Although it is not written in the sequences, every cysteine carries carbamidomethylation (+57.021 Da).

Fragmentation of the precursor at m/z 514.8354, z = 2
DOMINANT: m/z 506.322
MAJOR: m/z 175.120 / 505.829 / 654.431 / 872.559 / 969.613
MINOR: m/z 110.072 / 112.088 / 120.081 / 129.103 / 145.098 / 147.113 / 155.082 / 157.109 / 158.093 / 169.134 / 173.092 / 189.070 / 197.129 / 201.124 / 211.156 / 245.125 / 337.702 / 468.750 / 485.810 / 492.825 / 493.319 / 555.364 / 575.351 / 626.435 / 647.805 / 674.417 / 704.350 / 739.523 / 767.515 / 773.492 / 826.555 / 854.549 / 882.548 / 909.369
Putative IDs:
#1 RVVVTVISR (very high, 99%)
Chemical formula: C45H85N15O12
Calculated mass: 1027.6502 Da
Precursor error: +5.9 ppm
Intensity explained: 67%
Bond coverage: 8 of 8
Source protein: Villin-like protein (VILL, O15195)
Residues: 564-572
Organism: Homo sapiens
Measured neutral mass: 1027.656 Da
Residues whose order the peaks leave open: none
Peak identities: 506.322 = p-NH3^2, 175.120 = y1, 872.559 = y8, 654.431 = b6, 505.829 = p-H2O^2, 767.515 = b7, 245.125 = y2-NH3, 773.492 = y7, 854.549 = b8, 157.109 = y1-H2O, 674.417 = y6, 158.093 = y1-NH3, 575.351 = y5, 112.088 = imm R-NH3, 555.364 = b5, 826.555 = a8, 626.435 = a6, 201.124 = int. VT, 739.523 = a7

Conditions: Taxon: Homo sapiens. Dissociation method: HCD.